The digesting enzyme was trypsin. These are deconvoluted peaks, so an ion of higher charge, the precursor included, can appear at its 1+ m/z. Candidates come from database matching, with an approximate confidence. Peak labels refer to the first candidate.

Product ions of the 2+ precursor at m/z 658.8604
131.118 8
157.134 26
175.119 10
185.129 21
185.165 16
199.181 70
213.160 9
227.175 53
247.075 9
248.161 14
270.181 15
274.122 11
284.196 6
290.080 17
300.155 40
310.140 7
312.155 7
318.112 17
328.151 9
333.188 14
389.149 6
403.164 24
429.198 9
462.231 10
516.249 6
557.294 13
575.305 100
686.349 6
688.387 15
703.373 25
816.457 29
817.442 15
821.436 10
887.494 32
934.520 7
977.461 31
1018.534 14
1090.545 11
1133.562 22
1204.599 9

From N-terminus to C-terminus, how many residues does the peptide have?
A total of 11 residues.

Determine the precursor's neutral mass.
In daltons, 1315.706, from (m/z − 1.00728) × 2.

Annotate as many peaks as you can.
{"a(2)": 199.181, "b(2)": 227.175, "y(2)": 248.161, "internal IC(cam)": 274.122, "internal C(cam)E": 290.080, "internal PTE-H2O": 310.140, "internal PTE": 328.151, "internal IC(cam)E": 403.164, "internal PTET": 429.198, "internal LIC(cam)E": 516.249, "y(5)-H2O": 557.294, "y(5)": 575.305, "y(6)": 688.387, "y(8)": 977.461, "y(9)": 1090.545}

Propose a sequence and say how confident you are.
{"LLIC(cam)EIPTETK": 0.99}

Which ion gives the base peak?
The peak at m/z 575.305 is y(5): the last 5 residues (PTETK), charge 1+.